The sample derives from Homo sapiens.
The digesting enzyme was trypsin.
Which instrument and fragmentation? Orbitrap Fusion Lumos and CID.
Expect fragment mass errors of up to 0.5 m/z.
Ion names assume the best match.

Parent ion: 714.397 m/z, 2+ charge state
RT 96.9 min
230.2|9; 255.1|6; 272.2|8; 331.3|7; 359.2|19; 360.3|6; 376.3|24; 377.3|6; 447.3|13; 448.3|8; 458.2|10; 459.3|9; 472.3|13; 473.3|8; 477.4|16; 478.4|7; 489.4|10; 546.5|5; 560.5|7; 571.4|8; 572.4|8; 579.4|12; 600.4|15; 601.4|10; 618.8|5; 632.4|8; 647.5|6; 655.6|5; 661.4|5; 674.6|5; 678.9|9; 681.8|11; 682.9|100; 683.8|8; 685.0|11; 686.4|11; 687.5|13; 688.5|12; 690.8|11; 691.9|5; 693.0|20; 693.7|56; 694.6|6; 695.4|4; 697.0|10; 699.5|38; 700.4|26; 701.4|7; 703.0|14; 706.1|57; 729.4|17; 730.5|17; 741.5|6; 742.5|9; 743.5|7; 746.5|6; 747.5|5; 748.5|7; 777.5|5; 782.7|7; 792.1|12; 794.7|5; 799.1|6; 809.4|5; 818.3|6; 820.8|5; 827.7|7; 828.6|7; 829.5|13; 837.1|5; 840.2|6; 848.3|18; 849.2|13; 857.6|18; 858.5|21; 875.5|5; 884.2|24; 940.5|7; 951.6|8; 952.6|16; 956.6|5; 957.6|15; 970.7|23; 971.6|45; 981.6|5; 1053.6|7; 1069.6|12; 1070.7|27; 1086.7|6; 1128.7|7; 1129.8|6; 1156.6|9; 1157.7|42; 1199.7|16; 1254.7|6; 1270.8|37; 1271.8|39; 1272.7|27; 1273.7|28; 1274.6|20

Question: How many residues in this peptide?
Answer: The peptide is 9 residues long.

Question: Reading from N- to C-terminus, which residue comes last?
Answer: Arginine, symbol R.

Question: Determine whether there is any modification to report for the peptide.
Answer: Reportable modification: yes; a TMT 6/10/11-plex tag on the N-terminus.

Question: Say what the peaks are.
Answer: 272.2 -> y2, 458.2 -> y3, 571.4 -> y4, 699.5 -> y5, 828.6 -> y6, 956.6 -> y7, 1069.6 -> y8, 359.2 -> b1, 472.3 -> b2, 600.4 -> b3, 729.4 -> b4, 857.6 -> b5, 970.7 -> b6, 1156.6 -> b7, 255.1 -> y2-NH3, 952.6 -> b6-H2O, 331.3 -> a1, 572.4 -> a3, 829.5 -> a5, 1128.7 -> a7, 360.3 -> b1 iso1

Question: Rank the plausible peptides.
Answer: {"(+229.16)-ELQEQLWPR": "secure, 99%"}

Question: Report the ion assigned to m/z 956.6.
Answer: That peak, m/z 956.6, is y7: the last 7 residues (QEQLWPR), charge 1+.

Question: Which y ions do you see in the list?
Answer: y2, y3, y4, y5, y6, y7 and y8.

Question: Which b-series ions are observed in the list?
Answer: b1, b2, b3, b4, b5, b6 and b7.